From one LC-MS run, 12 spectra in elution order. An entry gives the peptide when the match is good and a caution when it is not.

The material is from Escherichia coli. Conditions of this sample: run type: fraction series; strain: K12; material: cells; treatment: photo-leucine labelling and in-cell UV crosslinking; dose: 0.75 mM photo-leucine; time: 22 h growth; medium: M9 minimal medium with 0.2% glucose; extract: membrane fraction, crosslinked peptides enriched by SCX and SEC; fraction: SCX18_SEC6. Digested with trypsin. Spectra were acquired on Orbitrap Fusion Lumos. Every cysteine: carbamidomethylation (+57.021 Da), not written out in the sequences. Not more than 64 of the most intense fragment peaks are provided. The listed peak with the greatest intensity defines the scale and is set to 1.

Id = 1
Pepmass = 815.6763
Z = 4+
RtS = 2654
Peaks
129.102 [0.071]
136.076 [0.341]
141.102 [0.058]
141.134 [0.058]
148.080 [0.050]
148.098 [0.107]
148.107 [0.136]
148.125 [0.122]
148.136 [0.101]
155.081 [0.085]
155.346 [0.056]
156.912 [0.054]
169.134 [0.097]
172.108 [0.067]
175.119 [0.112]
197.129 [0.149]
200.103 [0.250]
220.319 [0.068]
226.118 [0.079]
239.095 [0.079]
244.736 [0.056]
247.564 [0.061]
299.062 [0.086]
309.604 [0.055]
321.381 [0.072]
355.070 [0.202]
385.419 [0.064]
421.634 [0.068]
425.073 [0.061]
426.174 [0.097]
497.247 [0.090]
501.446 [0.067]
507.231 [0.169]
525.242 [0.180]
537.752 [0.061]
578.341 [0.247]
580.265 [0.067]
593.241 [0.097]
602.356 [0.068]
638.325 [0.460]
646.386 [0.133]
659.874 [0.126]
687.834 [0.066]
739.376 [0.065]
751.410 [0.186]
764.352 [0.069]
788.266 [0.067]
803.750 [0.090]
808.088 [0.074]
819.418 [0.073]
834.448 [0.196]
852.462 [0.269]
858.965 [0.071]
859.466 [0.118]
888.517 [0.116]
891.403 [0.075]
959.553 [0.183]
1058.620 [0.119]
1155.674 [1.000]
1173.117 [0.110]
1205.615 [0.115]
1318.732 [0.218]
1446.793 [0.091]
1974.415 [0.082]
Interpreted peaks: 1155.674 = y_10, 638.325 = b_6, 136.076 = imm. Y, 852.462 = b_8, 200.103 = internal AQ, 578.341 = y_10^2+, 1318.732 = y_11, 834.448 = b_8-18, 751.410 = b_7, 959.553 = y_8, 525.242 = b_5, 507.231 = b_5-18, 197.129 = internal PV, 646.386 = y_5, 659.874 = y_11^2+, 1058.620 = y_9, 859.466 = y_15^2+ isotope, 888.517 = y_7, 175.119 = y_1, 593.241 = internal PGYGM(ox)A, 426.174 = b_4, 169.134 = internal PV-28, 1446.793 = y_12, 497.247 = a_5, 155.081 = internal PG, 858.965 = y_15^2+, 172.108 = internal AQ-28
Plausible peptides:
#1 NSHSVIITPGYGM(ox)AVAQAQYPVAEITEKLR | high
Mass error: +1.7 ppm | Explained intensity: 64% | Cleavages seen: 14 of 29 | Taxon: Escherichia coli | Residues the ladder does not order: N1-S4, P9-V15, A16-A18, E24-I25, T26-L29

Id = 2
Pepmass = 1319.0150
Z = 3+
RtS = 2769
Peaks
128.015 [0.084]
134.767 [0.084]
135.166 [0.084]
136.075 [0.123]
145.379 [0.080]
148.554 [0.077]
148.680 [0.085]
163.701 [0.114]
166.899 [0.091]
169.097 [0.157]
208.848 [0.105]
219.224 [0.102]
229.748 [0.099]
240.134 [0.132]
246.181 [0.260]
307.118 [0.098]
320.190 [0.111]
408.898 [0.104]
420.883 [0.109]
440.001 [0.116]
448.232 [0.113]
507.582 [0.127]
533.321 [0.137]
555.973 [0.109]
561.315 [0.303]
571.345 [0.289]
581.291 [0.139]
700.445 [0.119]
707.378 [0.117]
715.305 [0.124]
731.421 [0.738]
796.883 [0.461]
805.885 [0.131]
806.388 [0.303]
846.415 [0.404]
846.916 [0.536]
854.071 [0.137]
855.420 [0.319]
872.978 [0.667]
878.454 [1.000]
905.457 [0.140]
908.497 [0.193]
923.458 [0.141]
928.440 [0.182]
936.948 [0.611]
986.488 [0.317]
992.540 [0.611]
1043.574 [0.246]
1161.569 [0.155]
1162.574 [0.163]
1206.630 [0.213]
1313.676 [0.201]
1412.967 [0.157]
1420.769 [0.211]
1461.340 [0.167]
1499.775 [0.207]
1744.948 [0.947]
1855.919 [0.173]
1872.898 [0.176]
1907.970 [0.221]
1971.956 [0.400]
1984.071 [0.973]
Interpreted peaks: 878.454 = b_7, 1984.071 = y_20, 1744.948 = y_17, 731.421 = b_6, 872.978 = y_17^2+, 936.948 = b_16^2+, 992.540 = y_20^2+, 846.916 = b_15-18^2+ isotope, 796.883 = b_14-18^2+, 846.415 = b_15-18^2+, 1971.956 = b_17, 855.420 = b_15^2+, 986.488 = b_17^2+, 561.315 = b_4, 571.345 = y_5, 246.181 = y_2, 1043.574 = y_10, 1907.970 = b_17-64, 1206.630 = y_11, 1420.769 = y_13, 908.497 = y_18^2+, 928.440 = b_16-17^2+, 1872.898 = b_16, 1162.574 = b_10 isotope, 169.097 = internal PA, 1161.569 = b_10, 581.291 = b_10^2+, 533.321 = a_4, 240.134 = internal PAA, 805.885 = b_14^2+, 136.075 = imm. Y, 448.232 = b_3
Plausible peptides:
#1 RQYIAVM(ox)PGEYQGTVYVPAAPGGITLYGTGEKPIDVK | high
Mass error: -0.1 ppm | Explained intensity: 75% | Cleavages seen: 16 of 36 | Taxon: Escherichia coli | Residues the ladder does not order: R1-Y3, A5-V6, P8-E10, Y11-T14, P18-A19, P21-I24, T25-L26, G28-K32, P33-D35, V36-K37

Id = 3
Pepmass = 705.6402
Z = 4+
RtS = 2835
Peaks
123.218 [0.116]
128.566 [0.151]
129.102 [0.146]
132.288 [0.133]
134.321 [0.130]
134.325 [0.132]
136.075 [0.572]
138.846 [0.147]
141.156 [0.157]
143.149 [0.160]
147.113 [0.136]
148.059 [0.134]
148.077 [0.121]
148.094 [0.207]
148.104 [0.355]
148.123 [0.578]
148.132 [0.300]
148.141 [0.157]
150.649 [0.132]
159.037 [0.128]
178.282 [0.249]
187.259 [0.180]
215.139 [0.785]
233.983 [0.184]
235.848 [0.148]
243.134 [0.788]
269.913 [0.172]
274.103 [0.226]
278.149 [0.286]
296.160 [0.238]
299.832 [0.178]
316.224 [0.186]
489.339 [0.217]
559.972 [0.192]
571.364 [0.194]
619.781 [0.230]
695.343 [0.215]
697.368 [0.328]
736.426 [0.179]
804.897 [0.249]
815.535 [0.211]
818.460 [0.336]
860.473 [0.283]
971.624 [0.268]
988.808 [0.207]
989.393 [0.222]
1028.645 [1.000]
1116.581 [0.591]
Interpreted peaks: 1028.645 = y_10, 243.134 = b_2, 215.139 = a_2, 136.075 = imm. Y, 971.624 = y_9, 274.103 = internal SDA, 489.339 = y_4, 815.535 = y_7, 571.364 = y_11^2+, 736.426 = y_15^2+, 129.102 = y_1-18, 147.113 = y_1
Plausible peptides:
#1 IEVVRGPM(ox)SSLYGSDALGGVVNIITKK | high
Mass error: +1.9 ppm | Explained intensity: 37% | Cleavages seen: 8 of 26 | Taxon: Escherichia coli | Residues the ladder does not order: I1-E2, V3-Y12, G13-A16, G19-V20, V21-I23, I24-K26

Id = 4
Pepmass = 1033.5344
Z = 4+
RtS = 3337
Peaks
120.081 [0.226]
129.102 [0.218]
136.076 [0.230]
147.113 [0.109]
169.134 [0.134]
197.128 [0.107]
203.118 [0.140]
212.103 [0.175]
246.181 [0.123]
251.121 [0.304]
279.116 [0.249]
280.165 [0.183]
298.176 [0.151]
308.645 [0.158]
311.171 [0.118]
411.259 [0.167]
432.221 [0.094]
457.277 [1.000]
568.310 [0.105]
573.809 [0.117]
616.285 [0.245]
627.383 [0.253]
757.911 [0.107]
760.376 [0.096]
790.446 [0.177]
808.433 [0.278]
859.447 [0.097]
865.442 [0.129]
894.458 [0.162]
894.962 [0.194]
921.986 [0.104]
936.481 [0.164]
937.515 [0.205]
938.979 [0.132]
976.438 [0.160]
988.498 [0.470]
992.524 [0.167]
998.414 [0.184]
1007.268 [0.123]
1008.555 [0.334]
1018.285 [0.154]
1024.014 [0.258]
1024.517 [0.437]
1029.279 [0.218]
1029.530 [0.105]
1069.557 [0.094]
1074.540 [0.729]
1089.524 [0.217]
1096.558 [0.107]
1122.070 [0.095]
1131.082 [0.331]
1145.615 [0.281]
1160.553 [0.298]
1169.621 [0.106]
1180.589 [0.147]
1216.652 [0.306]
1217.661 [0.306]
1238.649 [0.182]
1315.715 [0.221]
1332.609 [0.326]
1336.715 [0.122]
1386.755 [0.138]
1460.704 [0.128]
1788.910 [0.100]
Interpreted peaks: 457.277 = y_4, 1074.540 = y_22^2+, 988.498 = y_20^2+, 1024.517 = y_21^2+ isotope, 1008.555 = y_9, 1131.082 = y_23^2+, 1332.609 = b_12, 1216.652 = y_11, 1217.661 = y_11 isotope, 251.121 = a_2, 1160.553 = b_10, 1145.615 = y_10, 808.433 = y_16^2+, 1024.014 = y_21^2+, 627.383 = y_6, 279.116 = b_2, 136.076 = imm. Y, 120.081 = imm. F, 1315.715 = y_12, 129.102 = y_1-18, 1029.279 = precursor-17^4+, 1089.524 = b_9, 937.515 = y_8, 894.962 = y_18^2+ isotope, 280.165 = internal PVT-18, 790.446 = y_7, 212.103 = internal PN, 992.524 = b_18^2+, 411.259 = internal PVTI, 894.458 = y_18^2+, 976.438 = b_8, 298.176 = internal PVT, 1386.755 = y_13, 169.134 = internal PV-28, 1460.704 = b_13, 246.181 = y_2, 311.171 = internal PNV, 147.113 = y_1, 757.911 = y_15^2+, 197.128 = internal PV, 1096.558 = b_10-64, 1169.621 = y_35^3+, 1029.530 = precursor-17^4+ isotope, 1122.070 = y_23-18^2+, 1069.557 = b_20-18^2+
Plausible peptides:
#1 FMAQM(ox)LTHIAGDKPVTILTATSGDTGAAVAHAFYGLPNVK | high
Mass error: +2.8 ppm | Explained intensity: 80% | Cleavages seen: 25 of 39 | Taxon: Escherichia coli | Residues the ladder does not order: F1-M2, A3-M5, L6-H8, G11-D12, P14-I17, T21-S22, G23-D24, G26-A27, G35-L36, P37-N38

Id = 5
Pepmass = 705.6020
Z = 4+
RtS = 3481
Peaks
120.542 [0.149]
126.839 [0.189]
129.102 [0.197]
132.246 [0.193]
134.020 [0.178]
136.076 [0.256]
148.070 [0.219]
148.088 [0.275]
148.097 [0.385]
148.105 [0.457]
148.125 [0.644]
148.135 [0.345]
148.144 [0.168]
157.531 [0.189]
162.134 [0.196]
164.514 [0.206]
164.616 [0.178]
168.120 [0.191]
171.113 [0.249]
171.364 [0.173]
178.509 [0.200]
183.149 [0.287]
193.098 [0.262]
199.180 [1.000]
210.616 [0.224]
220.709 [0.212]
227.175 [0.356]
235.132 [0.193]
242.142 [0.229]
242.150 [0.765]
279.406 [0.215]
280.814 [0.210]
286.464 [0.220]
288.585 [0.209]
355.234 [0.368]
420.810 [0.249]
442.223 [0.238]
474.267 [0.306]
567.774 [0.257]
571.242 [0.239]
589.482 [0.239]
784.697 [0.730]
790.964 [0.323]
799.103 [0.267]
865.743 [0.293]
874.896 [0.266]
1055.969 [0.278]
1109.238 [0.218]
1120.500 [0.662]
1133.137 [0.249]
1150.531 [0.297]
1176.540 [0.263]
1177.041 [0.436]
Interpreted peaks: 199.180 = a_2, 242.150 = internal IGA, 784.697 = y_20^3+, 1177.041 = y_20^2+ isotope, 355.234 = b_4, 227.175 = b_2, 474.267 = y_4, 1176.540 = y_20^2+, 571.242 = y_10-17^2+, 442.223 = y_8^2+
Plausible peptides:
#1 LIGALLEDMVQHVELCDSGHQAVER | low

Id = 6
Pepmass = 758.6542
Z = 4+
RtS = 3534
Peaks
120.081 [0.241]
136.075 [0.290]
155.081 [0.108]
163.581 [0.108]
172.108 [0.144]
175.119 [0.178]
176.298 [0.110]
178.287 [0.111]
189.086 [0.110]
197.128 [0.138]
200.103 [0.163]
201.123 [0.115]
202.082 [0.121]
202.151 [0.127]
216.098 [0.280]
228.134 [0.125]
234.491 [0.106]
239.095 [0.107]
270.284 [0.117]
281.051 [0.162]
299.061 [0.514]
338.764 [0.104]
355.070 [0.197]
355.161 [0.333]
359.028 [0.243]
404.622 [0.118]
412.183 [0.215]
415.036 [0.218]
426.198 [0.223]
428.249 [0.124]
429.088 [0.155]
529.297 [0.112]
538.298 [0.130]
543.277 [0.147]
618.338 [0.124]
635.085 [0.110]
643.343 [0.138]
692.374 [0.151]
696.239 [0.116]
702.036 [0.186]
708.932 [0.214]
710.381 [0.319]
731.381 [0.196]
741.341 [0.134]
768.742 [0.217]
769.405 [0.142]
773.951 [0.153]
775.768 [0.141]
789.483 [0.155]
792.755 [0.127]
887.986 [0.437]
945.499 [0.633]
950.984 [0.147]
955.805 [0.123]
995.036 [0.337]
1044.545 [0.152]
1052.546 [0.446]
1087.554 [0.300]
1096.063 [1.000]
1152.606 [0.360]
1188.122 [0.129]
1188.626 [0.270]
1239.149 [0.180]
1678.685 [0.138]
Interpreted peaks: 1096.063 = y_19^2+, 945.499 = y_16^2+, 1052.546 = y_18^2+, 887.986 = y_15^2+, 1152.606 = y_20^2+, 995.036 = y_17^2+, 355.161 = b_4-17, 710.381 = b_8-18, 1087.554 = y_19-17^2+, 1188.626 = y_21^2+ isotope, 426.198 = b_5-17, 768.742 = y_20^3+, 708.932 = y_12^2+, 702.036 = y_18^3+, 175.119 = y_1, 200.103 = b_2, 789.483 = y_7, 172.108 = a_2, 538.298 = b_6-18, 1188.122 = y_21^2+, 201.123 = internal LS, 189.086 = internal ST
Plausible peptides:
#1 QATAALTALSDVDNDEETRKILSTLSLR | high
Mass error: +1.4 ppm | Explained intensity: 49% | Cleavages seen: 11 of 27 | Taxon: Escherichia coli | Residues the ladder does not order: Q1-A2, T3-T7, N14-E16, E17-I21, L22-L27

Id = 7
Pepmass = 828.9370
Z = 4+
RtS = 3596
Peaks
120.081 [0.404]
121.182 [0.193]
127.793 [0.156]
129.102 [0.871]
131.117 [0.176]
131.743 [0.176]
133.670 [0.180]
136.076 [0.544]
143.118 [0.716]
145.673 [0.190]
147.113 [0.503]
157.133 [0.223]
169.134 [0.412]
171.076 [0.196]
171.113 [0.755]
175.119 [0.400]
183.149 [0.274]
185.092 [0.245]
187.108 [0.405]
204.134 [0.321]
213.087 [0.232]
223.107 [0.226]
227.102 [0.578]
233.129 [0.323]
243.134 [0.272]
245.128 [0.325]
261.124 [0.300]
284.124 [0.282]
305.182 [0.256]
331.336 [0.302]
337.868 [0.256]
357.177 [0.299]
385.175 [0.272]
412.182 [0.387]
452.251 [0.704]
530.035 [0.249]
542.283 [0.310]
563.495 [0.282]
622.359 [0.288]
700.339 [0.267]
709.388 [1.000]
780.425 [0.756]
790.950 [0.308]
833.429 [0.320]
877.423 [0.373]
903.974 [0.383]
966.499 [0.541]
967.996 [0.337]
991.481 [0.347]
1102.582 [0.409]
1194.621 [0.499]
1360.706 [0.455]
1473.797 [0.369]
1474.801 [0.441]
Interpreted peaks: 709.388 = y_7, 129.102 = y_1-18, 780.425 = y_8, 171.113 = b_2, 143.118 = a_2, 452.251 = y_4, 147.113 = y_1, 1360.706 = b_12, 1474.801 = b_13 isotope, 187.108 = y_2-17, 120.081 = imm. F, 1473.797 = b_13, 204.134 = y_2, 622.359 = y_6, 305.182 = y_3
Plausible peptides:
#1 AVVNLNRFDLAM(ox)LKPFMPETTQASGIFTGK | high
Mass error: +4.3 ppm | Explained intensity: 41% | Cleavages seen: 10 of 29 | Taxon: Escherichia coli | Residues the ladder does not order: A1-V2, V3-M12, K14-Q22, G25-I26

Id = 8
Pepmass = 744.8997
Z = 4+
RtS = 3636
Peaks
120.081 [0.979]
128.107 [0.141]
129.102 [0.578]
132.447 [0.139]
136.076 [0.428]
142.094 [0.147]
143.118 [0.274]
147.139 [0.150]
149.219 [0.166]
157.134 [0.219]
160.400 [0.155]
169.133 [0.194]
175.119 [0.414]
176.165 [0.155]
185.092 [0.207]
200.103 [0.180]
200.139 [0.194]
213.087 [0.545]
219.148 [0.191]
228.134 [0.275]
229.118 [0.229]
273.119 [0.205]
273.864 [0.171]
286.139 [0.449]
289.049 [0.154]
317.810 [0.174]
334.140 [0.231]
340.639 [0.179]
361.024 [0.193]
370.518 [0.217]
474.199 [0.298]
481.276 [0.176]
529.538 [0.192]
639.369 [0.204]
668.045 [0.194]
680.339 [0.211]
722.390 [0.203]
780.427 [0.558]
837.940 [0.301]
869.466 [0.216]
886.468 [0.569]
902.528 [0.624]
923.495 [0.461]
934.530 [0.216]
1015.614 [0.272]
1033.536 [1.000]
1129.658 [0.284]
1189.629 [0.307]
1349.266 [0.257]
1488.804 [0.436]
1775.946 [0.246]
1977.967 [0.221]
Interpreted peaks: 1033.536 = b_9, 120.081 = imm. F, 902.528 = y_8, 129.102 = y_1-18, 886.468 = b_8, 780.427 = y_14^2+, 286.139 = internal GID, 1488.804 = y_13, 1189.629 = b_11, 837.940 = y_15^2+, 474.199 = internal PDFN, 1129.658 = y_10, 1015.614 = y_9, 334.140 = b_3
Plausible peptides:
#1 FGELKPDVFVGIDAPDFNITLEGNLKK | high
Mass error: +1.8 ppm | Explained intensity: 45% | Cleavages seen: 10 of 26 | Taxon: Escherichia coli | Residues the ladder does not order: F1-E3, L4-V8, V10-G11, P15-F17, T20-K27

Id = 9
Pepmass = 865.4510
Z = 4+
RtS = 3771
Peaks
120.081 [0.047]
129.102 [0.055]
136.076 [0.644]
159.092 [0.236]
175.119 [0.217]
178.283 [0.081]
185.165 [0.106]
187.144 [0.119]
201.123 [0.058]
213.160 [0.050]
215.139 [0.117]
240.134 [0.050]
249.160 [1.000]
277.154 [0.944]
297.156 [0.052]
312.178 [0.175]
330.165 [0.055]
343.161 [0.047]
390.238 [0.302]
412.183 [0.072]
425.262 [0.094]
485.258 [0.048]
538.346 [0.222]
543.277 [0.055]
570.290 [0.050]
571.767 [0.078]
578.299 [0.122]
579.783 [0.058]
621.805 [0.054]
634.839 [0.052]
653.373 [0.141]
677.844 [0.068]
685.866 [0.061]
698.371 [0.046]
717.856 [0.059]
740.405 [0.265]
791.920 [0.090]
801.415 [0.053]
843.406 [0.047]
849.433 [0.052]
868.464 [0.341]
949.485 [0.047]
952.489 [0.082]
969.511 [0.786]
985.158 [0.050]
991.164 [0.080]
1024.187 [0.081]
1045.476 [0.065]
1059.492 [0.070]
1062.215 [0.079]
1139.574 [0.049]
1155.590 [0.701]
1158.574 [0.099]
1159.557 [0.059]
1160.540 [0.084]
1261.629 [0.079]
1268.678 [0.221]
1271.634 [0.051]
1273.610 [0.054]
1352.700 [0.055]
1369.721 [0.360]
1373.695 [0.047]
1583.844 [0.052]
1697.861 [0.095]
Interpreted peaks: 249.160 = a_2, 277.154 = b_2, 969.511 = y_8, 1155.590 = y_9, 136.076 = imm. Y, 1369.721 = y_11, 868.464 = y_7, 390.238 = b_3, 740.405 = y_6, 159.092 = imm. W, 538.346 = y_4, 1268.678 = y_10, 175.119 = y_1, 312.178 = y_2, 653.373 = y_5, 578.299 = y_9^2+, 187.144 = internal LT-28, 215.139 = internal LT, 185.165 = internal LV-28, 1697.861 = y_15, 425.262 = y_3, 791.920 = y_14^2+, 952.489 = y_25^3+, 717.856 = b_12^2+, 201.123 = internal VT, 1352.700 = y_11-17, 330.165 = internal TID, 634.839 = y_10^2+, 849.433 = y_15^2+, 213.160 = internal LV, 485.258 = y_8^2+, 343.161 = internal VDQ
Plausible peptides:
#1 IYLVDQNDRVM(ox)ALTIDGGVTLWTQSDLLHR | very high
Mass error: +2.5 ppm | Explained intensity: 80% | Cleavages seen: 17 of 29 | Taxon: Escherichia coli | Residues the ladder does not order: I1-Y2, V4-D5, Q6-A12, L13-I15, G17-V19

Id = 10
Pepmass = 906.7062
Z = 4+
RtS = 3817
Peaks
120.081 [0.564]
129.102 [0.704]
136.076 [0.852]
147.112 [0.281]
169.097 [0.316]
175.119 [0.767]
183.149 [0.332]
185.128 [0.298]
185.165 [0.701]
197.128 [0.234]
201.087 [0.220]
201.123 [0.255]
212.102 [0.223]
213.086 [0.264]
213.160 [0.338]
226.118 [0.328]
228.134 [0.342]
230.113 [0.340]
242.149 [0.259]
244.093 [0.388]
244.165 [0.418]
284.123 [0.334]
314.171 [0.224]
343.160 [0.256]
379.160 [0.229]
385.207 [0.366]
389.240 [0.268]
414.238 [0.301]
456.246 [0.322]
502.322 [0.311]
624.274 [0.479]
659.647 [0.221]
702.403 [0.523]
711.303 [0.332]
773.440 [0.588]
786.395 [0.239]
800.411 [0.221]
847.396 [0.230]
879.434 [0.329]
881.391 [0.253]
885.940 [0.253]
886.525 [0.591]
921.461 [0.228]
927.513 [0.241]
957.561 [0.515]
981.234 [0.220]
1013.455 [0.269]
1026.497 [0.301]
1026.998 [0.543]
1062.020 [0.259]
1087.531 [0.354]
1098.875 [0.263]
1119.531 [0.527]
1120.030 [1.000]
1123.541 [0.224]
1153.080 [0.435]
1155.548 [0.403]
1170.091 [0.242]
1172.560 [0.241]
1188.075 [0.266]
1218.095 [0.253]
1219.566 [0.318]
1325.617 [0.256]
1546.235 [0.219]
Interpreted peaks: 1120.030 = b_19^2+ isotope, 136.076 = imm. Y, 129.102 = y_1-18, 185.165 = a_2, 886.525 = y_8, 773.440 = y_7, 120.081 = imm. F, 1026.998 = b_17^2+ isotope, 1119.531 = b_19^2+, 702.403 = y_6, 957.561 = y_9, 385.207 = internal AIAE, 213.160 = b_2, 1219.566 = b_21^2+, 502.322 = y_4, 414.238 = internal TQAI, 1026.497 = b_17^2+, 147.112 = y_1, 389.240 = y_3, 1062.020 = b_18^2+, 1325.617 = b_23-17^2+, 786.395 = b_13-17^2+, 314.171 = internal IAE
Plausible peptides:
#1 VIMAFQM(ox)HFRPTLYNGEADAETQAIAEALLEK | low
#2 VIM(ox)AFQMHFRPTLYNGEADAETQAIAEALLEK | low
Taxon: Escherichia coli

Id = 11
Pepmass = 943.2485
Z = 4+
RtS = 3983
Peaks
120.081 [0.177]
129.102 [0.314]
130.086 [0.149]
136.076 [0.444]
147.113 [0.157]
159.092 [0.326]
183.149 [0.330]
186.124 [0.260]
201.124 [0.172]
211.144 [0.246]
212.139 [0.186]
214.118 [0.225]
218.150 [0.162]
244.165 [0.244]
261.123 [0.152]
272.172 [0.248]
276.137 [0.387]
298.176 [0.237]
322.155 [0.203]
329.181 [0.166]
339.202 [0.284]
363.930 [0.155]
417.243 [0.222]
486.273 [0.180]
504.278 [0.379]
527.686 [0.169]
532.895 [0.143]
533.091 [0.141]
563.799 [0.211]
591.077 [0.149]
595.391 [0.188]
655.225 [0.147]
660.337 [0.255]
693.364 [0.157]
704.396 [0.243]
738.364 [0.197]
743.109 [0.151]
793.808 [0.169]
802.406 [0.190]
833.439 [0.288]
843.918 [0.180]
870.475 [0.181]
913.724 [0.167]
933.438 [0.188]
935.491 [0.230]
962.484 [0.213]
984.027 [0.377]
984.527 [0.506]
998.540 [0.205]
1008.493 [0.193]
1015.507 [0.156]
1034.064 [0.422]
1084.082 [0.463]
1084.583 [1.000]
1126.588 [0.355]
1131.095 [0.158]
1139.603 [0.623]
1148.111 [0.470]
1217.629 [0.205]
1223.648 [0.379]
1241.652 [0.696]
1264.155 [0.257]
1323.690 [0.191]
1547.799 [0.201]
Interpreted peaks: 1084.583 = y_20^2+ isotope, 1139.603 = y_21-17^2+, 984.527 = y_18^2+ isotope, 1148.111 = y_21^2+, 1084.082 = y_20^2+, 136.076 = imm. Y, 276.137 = b_2, 504.278 = y_5, 984.027 = y_18^2+, 1126.588 = b_10, 183.149 = internal PL-28, 159.092 = imm. W, 129.102 = y_1-18, 833.439 = y_8, 339.202 = internal PLQ, 1264.155 = b_21^2+, 660.337 = b_6, 211.144 = internal PL, 704.396 = y_7, 298.176 = internal PLS, 417.243 = y_4, 962.484 = y_9, 563.799 = b_10^2+, 998.540 = b_9, 322.155 = b_6-17^2+, 738.364 = b_12^2+, 802.406 = b_13^2+, 212.139 = b_2-64, 870.475 = b_8, 486.273 = b_4, 843.918 = b_14-18^2+, 201.124 = y_2-17, 329.181 = y_3-17, 218.150 = y_2, 147.113 = y_1, 1015.507 = y_10-18, 130.086 = y_1-17
Plausible peptides:
#1 M(ox)KPLSSPLQQYWQTVVERLPEPLAEESLSAQAK | very high
Mass error: +6.7 ppm | Explained intensity: 65% | Cleavages seen: 17 of 32 | Taxon: Escherichia coli | Residues the ladder does not order: M1-K2, P3-L4, P7-L8, Y11-W12, T14-V15, V16-E21, P22-A24, S27-L28, A30-Q31

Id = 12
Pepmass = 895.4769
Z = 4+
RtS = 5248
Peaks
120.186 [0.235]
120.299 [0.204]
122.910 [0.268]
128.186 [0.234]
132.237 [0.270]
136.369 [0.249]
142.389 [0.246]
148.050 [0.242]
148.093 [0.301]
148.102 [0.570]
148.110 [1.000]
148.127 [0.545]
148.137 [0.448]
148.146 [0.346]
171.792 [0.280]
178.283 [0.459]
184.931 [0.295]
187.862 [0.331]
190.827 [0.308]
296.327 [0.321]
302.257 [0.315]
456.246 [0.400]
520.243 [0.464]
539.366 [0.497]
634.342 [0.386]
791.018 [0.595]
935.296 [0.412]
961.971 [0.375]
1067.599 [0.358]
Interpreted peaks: 539.366 = b_5, 520.243 = y_4, 456.246 = y_4-64, 634.342 = b_14^2+, 1067.599 = b_12
Plausible peptides:
#1 RVAVIGGGNSGVEAAIDLAGIVEHVTLLEFAPEM(ox)K | low